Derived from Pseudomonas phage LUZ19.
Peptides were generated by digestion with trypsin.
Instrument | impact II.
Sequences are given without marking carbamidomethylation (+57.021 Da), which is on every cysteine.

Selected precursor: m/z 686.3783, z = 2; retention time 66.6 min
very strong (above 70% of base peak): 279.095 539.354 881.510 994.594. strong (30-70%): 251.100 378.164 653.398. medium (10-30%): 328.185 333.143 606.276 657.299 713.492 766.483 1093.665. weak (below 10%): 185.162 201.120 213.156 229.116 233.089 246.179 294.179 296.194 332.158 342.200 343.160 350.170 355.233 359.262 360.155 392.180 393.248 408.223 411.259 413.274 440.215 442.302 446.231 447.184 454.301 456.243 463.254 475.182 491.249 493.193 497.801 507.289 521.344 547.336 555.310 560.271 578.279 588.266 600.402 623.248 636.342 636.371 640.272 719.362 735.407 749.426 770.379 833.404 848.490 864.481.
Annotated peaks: internal LD (229.116) | y2 (246.179) | a2 (251.100) | b2 (279.095) | internal PPV (294.179) | internal VLD (328.185) | internal LDI (342.200) | internal DIN (343.160) | a3 (350.170) | b3-H2O (360.155) | b3 (378.164) | internal PPVV (393.248) | internal NPPV (408.223) | internal DINP (440.215) | y4 (442.302) | internal LDIN (456.243) | a4 (463.254) | b4 (491.249) | y9²⁺ (497.801) | y5 (539.354) | y10²⁺ (547.336) | a5 (578.279) | b5-H2O (588.266) | b5 (606.276) | y6-NH3 (636.371) | y6 (653.398) | b6 (719.362) | y7 (766.483) | b7 (833.404) | y8-NH3 (864.481) | y8 (881.510) | y9 (994.594) | y10 (1093.665)
Plausible peptides:
* N[+0.9840]YVLDINPPVVK	near certain
Formula: C64H102N14O19
Precursor error: -1.8 ppm
Intensity explained: 83%
Bonds covered: 8 of 11
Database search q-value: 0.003
Species: Pseudomonas phage
Observed mass: 1370.742 Da